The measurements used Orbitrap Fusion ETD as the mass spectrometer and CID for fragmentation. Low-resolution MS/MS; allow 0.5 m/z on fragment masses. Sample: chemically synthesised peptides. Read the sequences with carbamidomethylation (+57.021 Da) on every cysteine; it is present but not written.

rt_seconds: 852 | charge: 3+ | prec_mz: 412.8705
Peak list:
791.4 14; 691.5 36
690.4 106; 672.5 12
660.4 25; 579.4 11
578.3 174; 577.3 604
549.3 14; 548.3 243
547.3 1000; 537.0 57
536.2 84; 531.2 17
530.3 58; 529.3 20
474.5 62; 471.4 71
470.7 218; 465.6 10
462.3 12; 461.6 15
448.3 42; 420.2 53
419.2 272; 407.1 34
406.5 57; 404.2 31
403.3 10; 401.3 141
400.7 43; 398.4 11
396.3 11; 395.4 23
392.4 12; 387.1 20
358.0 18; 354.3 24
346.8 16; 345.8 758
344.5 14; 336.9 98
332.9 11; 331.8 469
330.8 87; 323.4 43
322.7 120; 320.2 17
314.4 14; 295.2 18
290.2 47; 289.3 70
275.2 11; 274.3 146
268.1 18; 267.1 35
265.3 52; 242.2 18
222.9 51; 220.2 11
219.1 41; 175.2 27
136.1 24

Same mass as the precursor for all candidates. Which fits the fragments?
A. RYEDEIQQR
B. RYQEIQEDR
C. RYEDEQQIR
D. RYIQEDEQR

B = RYQEIQEDR. Matched b and y ions per candidate: 5 for A, 15 for B, 4 for C and 7 for D.

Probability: 0.99
Labelled peaks:
- Y immonium, 136.1
- y(1), 175.2
- y(4)++, 274.3
- b(4)++, 289.3
- y(5)++, 330.8
- b(5)-H2O++, 336.9
- b(5)++, 345.8
- y(6)++, 395.4
- b(6)-H2O++, 400.7
- y(3), 419.2
- b(3), 448.3
- b(7)++, 474.5
- y(4)-H2O, 529.3
- y(4), 547.3
- y(4) 13C, 548.3
- b(4), 577.3
- b(4) 13C, 578.3
- y(5), 660.4
- b(5), 690.4
- b(5) 13C, 691.5